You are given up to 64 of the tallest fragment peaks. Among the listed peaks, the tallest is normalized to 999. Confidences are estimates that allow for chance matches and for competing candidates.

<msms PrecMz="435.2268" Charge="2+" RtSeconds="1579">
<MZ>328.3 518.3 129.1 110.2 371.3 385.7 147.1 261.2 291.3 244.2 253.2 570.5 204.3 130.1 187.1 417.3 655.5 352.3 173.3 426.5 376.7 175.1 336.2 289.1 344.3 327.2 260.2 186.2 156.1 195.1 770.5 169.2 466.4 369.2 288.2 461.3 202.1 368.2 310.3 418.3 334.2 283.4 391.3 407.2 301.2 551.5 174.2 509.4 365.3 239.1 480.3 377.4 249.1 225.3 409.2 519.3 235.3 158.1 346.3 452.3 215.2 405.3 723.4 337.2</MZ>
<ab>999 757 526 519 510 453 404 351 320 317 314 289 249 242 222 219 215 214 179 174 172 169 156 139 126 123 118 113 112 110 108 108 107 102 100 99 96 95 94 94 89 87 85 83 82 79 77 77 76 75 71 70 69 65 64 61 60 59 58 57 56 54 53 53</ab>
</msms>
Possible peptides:
#1 VDHGGISGK (0.99)
PTMs: none
Calculated monoisotopic mass: 868.4403 Da
Precursor error: -1.4 ppm
Intensity explained: 52%
Backbone bonds with an ion: 8 of 8
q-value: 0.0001
Measured neutral mass: 868.439 Da
Explained peaks:
  110.2 imm. H
  129.1 y(1)-H2O
  147.1 y(1)
  186.2 y(2)-H2O
  187.1 a(2) or y(2)-NH3
  204.3 y(2)
  215.2 b(2)
  291.3 y(3)
  328.3 y(7) 2+
  334.2 b(3)-H2O
  352.3 b(3)
  385.7 y(8) 2+
  391.3 b(4)-H2O
  409.2 b(4)
  426.5 precursor-H2O 2+
  461.3 y(5)
  466.4 b(5)
  518.3 y(6)
  519.3 y(6) M+1
  551.5 a(6)
  655.5 y(7)
  723.4 b(8)
  770.5 y(8)

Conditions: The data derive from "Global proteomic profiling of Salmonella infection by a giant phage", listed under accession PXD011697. Sample details: organism: Salmonella enterica serovar Typhimurium; material: cells; medium: M9CA medium with glucose. Enzyme used for proteolysis: trypsin. Acquisition instrument: Orbitrap Fusion Lumos. Fragment tolerance: 0.5 m/z.